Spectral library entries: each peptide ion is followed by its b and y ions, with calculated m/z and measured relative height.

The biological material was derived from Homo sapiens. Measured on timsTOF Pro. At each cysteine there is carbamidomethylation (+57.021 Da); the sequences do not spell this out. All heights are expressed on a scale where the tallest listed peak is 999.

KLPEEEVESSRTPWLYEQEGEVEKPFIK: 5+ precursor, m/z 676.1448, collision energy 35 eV
m/z 632.413 (I 728) (y5)
m/z 716.870 (I 999) (y12++)
m/z 726.367 (I 411) (b6)
m/z 761.456 (I 765) (y6)
m/z 825.435 (I 336) (b7)
m/z 834.915 (I 728) (b14++)
m/z 1046.588 (I 570) (y9)

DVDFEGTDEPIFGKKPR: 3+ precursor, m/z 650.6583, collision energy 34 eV
m/z 272.172 (I 382) (y2)
m/z 330.130 (I 640) (b3)
m/z 400.267 (I 419) (y3)
m/z 471.798 (I 999) (y8++)
m/z 477.198 (I 184) (b4)
m/z 585.383 (I 161) (y5)
m/z 644.356 (I 594) (y11++)
m/z 672.867 (I 152) (y12++)
m/z 732.452 (I 216) (y6)
m/z 737.388 (I 414) (y13++)
m/z 810.923 (I 258) (y14++)
m/z 868.436 (I 364) (y15++)
m/z 942.588 (I 382) (y8)
m/z 1071.631 (I 198) (y9)

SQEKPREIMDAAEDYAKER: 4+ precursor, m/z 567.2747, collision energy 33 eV
m/z 216.098 (I 827) (b2)
m/z 391.196 (I 999) (y6++)
m/z 432.257 (I 835) (y3)
m/z 455.717 (I 716) (y7++)
m/z 491.235 (I 216) (y8++)
m/z 503.294 (I 686) (y4)
m/z 607.795 (I 634) (b10++)
m/z 649.788 (I 753) (y11++)
m/z 666.357 (I 75) (y5)
m/z 678.832 (I 649) (b12++)
m/z 743.354 (I 738) (b13++)
m/z 781.384 (I 798) (y6)
m/z 800.867 (I 432) (b14++)
m/z 897.428 (I 194) (y15++)
m/z 910.427 (I 559) (y7)
m/z 981.464 (I 313) (y8)
m/z 1052.501 (I 462) (y9)
m/z 1214.583 (I 358) (b10)

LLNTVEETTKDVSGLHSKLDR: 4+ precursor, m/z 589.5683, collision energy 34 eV
m/z 341.218 (I 568) (b3)
m/z 463.264 (I 974) (y8++)
m/z 531.325 (I 443) (y4)
m/z 613.828 (I 562) (y11++)
m/z 618.357 (I 443) (y5)
m/z 677.875 (I 999) (y12++)
m/z 728.399 (I 774) (y13++)
m/z 755.416 (I 456) (y6)
m/z 778.923 (I 487) (y14++)
m/z 843.444 (I 580) (y15++)
m/z 907.966 (I 606) (y16++)
m/z 925.521 (I 250) (y8)
m/z 957.500 (I 493) (y17++)
m/z 1012.553 (I 381) (y9)
m/z 1111.622 (I 62) (y10)
m/z 1226.649 (I 169) (y11)